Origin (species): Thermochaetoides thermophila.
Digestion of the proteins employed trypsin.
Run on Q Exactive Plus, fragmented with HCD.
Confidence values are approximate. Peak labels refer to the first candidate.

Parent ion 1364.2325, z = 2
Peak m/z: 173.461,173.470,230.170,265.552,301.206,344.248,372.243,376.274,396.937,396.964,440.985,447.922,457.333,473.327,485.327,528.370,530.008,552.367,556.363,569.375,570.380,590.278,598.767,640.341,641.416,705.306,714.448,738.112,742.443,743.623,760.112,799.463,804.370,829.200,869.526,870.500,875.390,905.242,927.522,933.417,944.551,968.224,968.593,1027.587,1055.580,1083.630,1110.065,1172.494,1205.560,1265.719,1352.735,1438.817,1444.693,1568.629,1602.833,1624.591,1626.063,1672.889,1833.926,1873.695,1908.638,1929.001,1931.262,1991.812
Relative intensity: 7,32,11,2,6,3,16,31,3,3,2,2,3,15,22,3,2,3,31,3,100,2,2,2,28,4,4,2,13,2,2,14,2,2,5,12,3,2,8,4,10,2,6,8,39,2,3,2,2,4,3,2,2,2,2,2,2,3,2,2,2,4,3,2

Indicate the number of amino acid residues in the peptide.
22 residues.

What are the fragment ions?
230.170 -> whole tag, 301.206 -> b1, 344.248 -> a2, 372.243 -> b2, 376.274 -> y1, 457.333 -> a3, 473.327 -> y2, 485.327 -> b3, 528.370 -> a4, 552.367 -> y3-H2O, 556.363 -> b4, 570.380 -> y3, 590.278 -> int PLSYE, 641.416 -> y4, 705.306 -> int PLSYED, 714.448 -> a5, 742.443 -> b5, 799.463 -> b6, 869.526 -> y6, 870.500 -> b7, 927.522 -> b8, 968.593 -> y7, 1027.587 -> a9, 1055.580 -> b9, 1083.630 -> y8, 1265.719 -> b11, 1672.889 -> y13, 1929.001 -> y16

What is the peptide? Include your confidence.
{"[TMT6plex]-AAIAWGAGQPLSYEDVEVAPPK[TMT6plex]": 0.99}

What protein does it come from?
S-(hydroxymethyl)glutathione dehydrogenase (CTHT_0052630, G0SDQ6, Chaetomium thermophilum), residues 15 to 36.

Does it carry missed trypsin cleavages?
The peptide contains none.